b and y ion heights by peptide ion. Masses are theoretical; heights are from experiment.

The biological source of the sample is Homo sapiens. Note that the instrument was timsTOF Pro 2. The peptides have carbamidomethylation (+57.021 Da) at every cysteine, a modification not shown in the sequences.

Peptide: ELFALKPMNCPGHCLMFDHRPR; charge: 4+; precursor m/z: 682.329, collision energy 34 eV
[243.134 560] <b(2)>
[272.172 454] <y(2)>
[283.169 437] <y(4)++>
[390.202 136] <b(3)>
[461.239 318] <b(4)>
[536.279 371] <y(8)++>
[565.332 543] <y(4)>
[574.324 281] <b(5)>
[616.295 374] <y(9)++>
[680.359 477] <y(5)>
[684.824 119] <y(10)++>
[702.419 113] <b(6)>
[713.335 172] <y(11)++>
[748.363 195] <b(13)++>
[761.861 1000] <y(12)++>
[827.427 301] <y(6)>
[828.378 215] <b(14)++>
[841.877 285] <y(13)++>
[884.920 152] <b(15)++>
[898.898 255] <y(14)++>
[930.512 129] <b(8)>
[958.468 298] <y(7)>
[964.418 229] <y(15)++>
[1012.945 643] <y(16)++>
[1044.555 179] <b(9)>
[1076.992 652] <y(17)++>
[1081.488 354] <b(18)++>

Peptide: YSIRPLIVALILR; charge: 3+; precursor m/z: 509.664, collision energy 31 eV
[288.203 164] <y(2)>
[309.174 331] <b(5)++>
[401.287 249] <y(3)>
[422.258 28] <b(7)++>
[471.792 300] <b(8)++>
[514.371 445] <y(4)>
[520.288 186] <b(4)>
[582.403 202] <y(10)++>
[585.408 757] <y(5)>
[617.341 218] <b(5)>
[638.945 211] <y(11)++>
[682.461 811] <y(12)++>
[684.477 574] <y(6)>
[730.425 501] <b(6)>
[797.561 211] <y(7)>
[843.509 1000] <b(7)>
[942.577 202] <b(8)>
[1007.698 297] <y(9)>
[1013.614 284] <b(9)>
[1126.698 183] <b(10)>

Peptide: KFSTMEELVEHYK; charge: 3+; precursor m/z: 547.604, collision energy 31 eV
[310.176 462] <y(2)>
[447.235 979] <y(3)>
[464.250 793] <b(4)>
[533.268 627] <b(9)++>
[576.278 958] <y(4)>
[595.291 510] <b(5)>
[675.346 469] <y(5)>
[724.333 572] <b(6)>
[747.850 586] <b(12)++>
[788.430 310] <y(6)>
[853.376 655] <b(7)>
[917.473 545] <y(7)>
[966.460 1000] <b(8)>
[1046.515 379] <y(8)>
[1177.556 76] <y(9)>
[1194.571 166] <b(10)>
[1365.635 62] <y(11)>